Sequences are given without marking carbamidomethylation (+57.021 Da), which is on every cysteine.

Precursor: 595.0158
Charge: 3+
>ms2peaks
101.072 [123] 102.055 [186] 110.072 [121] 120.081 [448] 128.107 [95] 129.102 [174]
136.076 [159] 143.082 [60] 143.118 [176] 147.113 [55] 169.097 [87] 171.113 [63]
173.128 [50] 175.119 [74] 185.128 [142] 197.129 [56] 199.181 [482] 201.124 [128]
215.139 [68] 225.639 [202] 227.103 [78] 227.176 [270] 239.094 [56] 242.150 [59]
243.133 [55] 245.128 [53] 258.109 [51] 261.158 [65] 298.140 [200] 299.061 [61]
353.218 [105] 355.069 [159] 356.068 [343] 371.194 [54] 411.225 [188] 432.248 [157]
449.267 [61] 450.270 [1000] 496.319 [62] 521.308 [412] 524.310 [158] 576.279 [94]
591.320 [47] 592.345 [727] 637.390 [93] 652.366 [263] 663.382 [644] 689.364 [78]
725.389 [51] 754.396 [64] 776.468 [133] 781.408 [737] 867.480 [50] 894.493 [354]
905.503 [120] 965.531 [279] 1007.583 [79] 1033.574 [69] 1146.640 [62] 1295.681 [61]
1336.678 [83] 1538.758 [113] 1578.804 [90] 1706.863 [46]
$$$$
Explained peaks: immonium Q 101.072, immonium E 102.055, AA internal 143.082, AP internal 169.097, y1+ 185.128, a2+ 199.181, EL-CO internal 215.139, y4++ 225.639, PE internal 227.103, b2+ 227.176, LQ internal 242.150, EL internal 243.133, QE internal 258.109, y5++ 261.158, PEA internal 298.140, y3+ 353.218, LQE internal 371.194, LPEA internal 411.225, y4+ 450.270, y5+ 521.308, b5+ 524.310, y6+ 592.345, b6+ 637.390, PEALLQ internal 652.366, y7+ 663.382, y8+ 776.468, y9+ 905.503, b9+ 1007.583, y10+ 1033.574, y11+ 1146.640
Likeliest peptide: LLPEALLQELAAAPPAR[Label:13C(6)15N(4)] (confidence 99%)
Elemental formula: C75[13C]6H137N17[15N]4O23 | Bond coverage: 12 of 16 | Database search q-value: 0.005 | Protein match: Nucleolar protein 7 (NOL7, A0A8V0Y1T2) | Residues: 79-95 | Protein's organism: Gallus gallus | Residues the ladder does not order: P3-A5, P15-A16

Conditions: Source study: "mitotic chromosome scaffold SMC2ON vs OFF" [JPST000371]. Derived from Gallus gallus. Mitotic chromosome scaffolds isolated from SILAC-labelled cells with SMC2 on or off, mixed, digested and analysed by LC-MS/MS with HCD on an LTQ Orbitrap Velos. Sample conditions: material: mitotic chromosome scaffold; silac mix: SMC2 on versus SMC2 off. The protease used was trypsin. Run on LTQ Orbitrap Velos.